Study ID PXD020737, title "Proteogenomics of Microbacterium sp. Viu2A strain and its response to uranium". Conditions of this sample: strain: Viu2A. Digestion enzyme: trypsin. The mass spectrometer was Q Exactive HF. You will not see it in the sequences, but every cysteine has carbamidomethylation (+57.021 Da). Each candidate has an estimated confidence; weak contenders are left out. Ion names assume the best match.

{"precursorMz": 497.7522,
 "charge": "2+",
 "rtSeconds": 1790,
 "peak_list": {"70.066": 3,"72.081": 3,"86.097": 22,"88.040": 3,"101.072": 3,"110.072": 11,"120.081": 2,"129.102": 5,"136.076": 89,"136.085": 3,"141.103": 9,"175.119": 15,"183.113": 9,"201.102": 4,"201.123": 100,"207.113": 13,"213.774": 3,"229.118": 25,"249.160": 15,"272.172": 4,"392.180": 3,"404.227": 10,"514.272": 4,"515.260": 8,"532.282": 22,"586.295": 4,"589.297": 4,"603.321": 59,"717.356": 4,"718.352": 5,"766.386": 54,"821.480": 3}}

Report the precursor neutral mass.
993.490 Da, i.e. (m/z − 1.00728) × 2.

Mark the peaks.
- y1 +R, 175.119
- y3 +TQ, 404.227
- y4 +Q, 532.282
- y5 +A, 603.321
- y6 +Y, 766.386
- b2 +DL, 229.118
- b3 +Y, 392.180
- y4-H2O, 514.272
- y4-NH3, 515.260
- y5-NH3, 586.295
- a1, 88.040
- a2, 201.123
- Imm-L/I, 86.097
- Imm-Q, 101.072
- Imm-Y, 136.076

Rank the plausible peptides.
DLYAQTQR - 99%

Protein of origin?
Uncharacterized protein (MLI01_31970, A0A4Y4BC04, Microbacterium maritypicum), residues 66 to 73.

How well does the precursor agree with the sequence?
Theoretical m/z = 497.7513, thus error = +1.9 ppm.

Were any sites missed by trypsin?
None.